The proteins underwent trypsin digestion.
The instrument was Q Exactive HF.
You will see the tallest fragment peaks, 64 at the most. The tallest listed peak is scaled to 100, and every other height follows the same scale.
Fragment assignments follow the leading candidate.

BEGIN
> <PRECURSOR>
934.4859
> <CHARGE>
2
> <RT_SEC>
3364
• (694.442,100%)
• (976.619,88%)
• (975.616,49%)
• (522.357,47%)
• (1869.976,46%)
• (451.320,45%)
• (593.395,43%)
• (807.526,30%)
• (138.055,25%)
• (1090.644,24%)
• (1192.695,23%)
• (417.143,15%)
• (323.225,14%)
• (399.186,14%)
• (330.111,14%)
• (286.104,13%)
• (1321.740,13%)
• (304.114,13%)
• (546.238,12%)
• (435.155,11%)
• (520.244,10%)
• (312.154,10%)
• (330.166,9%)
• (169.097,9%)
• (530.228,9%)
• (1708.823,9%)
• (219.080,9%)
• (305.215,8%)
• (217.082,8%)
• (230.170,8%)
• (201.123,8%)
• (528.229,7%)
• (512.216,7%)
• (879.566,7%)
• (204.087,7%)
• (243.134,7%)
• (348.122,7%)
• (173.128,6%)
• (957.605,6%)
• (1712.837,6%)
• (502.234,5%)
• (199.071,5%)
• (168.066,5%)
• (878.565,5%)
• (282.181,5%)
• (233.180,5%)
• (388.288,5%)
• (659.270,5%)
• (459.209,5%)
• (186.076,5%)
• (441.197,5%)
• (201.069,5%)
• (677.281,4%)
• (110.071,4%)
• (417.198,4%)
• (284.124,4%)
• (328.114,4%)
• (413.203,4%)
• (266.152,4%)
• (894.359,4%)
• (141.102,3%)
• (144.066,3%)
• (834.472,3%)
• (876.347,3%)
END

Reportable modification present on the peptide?
Yes. Modification entry: a TMTpro tag on K15.

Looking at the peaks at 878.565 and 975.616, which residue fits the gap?
The match is proline (P): gap 97.051, residue mass 97.053.

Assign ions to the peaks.
m/z 451.320: y1 +K[TMTpro]
m/z 522.357: y2 +A
m/z 593.395: y3 +A
m/z 694.442: y4 +T
m/z 807.526: y5 +I
m/z 878.565: y6 +A
m/z 975.616: y7 +P
m/z 1090.644: y8 +D
m/z 219.080: b2 +MS
m/z 348.122: b3 +E
m/z 435.155: b4 +S
m/z 677.281: b6 +LE
m/z 957.605: y7-H2O
m/z 201.069: b2-H2O
m/z 330.111: b3-H2O
m/z 417.143: b4-H2O
m/z 530.228: b5-H2O
m/z 659.270: b6-H2O
m/z 141.102: int(PA-CO)
m/z 169.097: int(PA)
m/z 173.128: int(SL-CO)
m/z 199.071: int(SE-H2O)
m/z 201.123: int(SL)
m/z 217.082: int(SE)
m/z 243.134: int(LE)
m/z 282.181: int(PAI)
m/z 284.124: int(DPA)
m/z 286.104: int(SES-H2O)
m/z 304.114: int(SES)
m/z 312.154: int(ESL-H2O)
m/z 330.166: int(ESL)
m/z 417.198: int(SESL)
m/z 459.209: int(ESLE)
m/z 305.215: tag ion

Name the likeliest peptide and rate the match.
1) MSESLETDPAITAAK[TMTpro] (prob. 99%)

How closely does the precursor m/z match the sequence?
The computed m/z is 934.4857; the error is therefore +0.2 ppm.

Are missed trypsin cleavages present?
No, none.

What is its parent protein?
Ras-related protein Rab-3C (Rab3c, P62824), residues 195 to 209.

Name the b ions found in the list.
b2, b3, b4 and b6.